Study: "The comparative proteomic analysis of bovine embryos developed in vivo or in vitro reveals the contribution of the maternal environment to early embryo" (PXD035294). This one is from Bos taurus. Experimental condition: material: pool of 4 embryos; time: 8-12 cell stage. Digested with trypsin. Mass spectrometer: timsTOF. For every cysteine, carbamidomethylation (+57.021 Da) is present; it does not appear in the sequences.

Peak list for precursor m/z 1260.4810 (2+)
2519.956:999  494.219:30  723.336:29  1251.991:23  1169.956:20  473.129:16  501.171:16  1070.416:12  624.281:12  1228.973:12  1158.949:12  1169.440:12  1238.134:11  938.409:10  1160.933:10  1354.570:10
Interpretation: NADMSEDM(ox)QQDAVDCATQAM(ox)EK
Certainty: 50%
Alternative assignments: NADM(ox)SEDMQQDAVDCATQAM(ox)EK (10%); anything else (40%)
Localization is not certain.
Peak identities for the leading candidate:
ion	m/z
y4	494.219
y6	723.336
y12	1354.570
y20-H2O 2+	1158.949
b5-H2O	501.171
prec-NH3 2+	1251.991
prec	2519.956